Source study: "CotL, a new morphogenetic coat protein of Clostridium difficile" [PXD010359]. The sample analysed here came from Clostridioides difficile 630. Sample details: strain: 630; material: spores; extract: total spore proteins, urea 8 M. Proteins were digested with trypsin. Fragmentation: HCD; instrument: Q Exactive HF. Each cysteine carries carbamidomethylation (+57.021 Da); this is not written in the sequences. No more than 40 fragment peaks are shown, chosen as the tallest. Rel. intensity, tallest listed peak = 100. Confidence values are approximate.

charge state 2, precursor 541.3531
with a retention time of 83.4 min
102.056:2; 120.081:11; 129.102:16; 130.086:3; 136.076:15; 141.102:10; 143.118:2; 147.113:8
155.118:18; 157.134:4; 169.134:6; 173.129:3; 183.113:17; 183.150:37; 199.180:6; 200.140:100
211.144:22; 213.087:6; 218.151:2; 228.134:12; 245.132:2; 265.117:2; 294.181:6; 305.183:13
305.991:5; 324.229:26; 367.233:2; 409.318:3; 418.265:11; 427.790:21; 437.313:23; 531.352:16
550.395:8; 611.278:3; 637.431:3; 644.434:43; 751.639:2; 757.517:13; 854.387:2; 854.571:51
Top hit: NIPIILISAK 95%
Modifications: none | Calculated monoisotopic mass: 1080.6907 Da | Precursor error: +0.9 ppm | Backbone bonds with an ion: 8 of 9 | Measured neutral mass: 1080.692 Da | Residues the ladder does not order: N1-I2
What each peak is: {"147.113": "y1", "218.151": "y2", "305.183": "y3", "418.265": "y4", "531.352": "y5", "644.434": "y6", "757.517": "y7", "854.571": "y8", "427.790": "y8²⁺", "228.134": "b2", "129.102": "y1-H2O", "130.086": "y1-NH3", "200.140": "a2", "183.150": "IP-CO internal", "211.144": "IP internal", "324.229": "IPI internal", "437.313": "IPII internal", "550.395": "PIILI internal", "637.431": "PIILIS internal"}